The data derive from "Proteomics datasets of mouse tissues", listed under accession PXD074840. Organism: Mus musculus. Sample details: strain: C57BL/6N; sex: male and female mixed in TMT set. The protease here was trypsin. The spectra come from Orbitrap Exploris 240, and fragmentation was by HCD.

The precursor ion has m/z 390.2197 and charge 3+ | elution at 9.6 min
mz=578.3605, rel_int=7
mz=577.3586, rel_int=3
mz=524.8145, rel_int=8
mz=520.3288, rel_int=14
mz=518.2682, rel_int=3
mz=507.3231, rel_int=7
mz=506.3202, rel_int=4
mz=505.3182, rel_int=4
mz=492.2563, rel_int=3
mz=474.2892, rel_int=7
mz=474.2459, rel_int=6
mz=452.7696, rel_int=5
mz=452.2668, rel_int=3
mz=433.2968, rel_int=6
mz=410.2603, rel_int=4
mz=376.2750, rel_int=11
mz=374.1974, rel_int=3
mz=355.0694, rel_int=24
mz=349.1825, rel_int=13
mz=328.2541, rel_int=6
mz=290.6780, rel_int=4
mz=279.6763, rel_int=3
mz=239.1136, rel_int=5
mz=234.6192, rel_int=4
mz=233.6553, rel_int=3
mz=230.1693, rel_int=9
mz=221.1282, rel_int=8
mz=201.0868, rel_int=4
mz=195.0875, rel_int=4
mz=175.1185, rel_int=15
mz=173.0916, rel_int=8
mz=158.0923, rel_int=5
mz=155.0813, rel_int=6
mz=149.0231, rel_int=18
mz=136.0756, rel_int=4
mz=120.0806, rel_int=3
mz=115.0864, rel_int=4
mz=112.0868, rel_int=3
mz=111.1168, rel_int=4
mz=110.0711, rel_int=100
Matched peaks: 175.1185 [y1+ +R], 518.2682 [y5+], 233.6553 [b2++ +(+229.16)-VH], 290.6780 [b4++ +GG], 158.0923 [y1-NH3+], 505.3182 [b3-H2O+], 110.0711 [immonium H], 112.0868 [immonium R-NH3], 230.1693 [cleaved tag]
Sequence: (+229.16)-VHGGAGSAQR
How sure: medium, 80%
Could also be: something else, very low, 20%
Precursor neutral mass: 1167.637 Da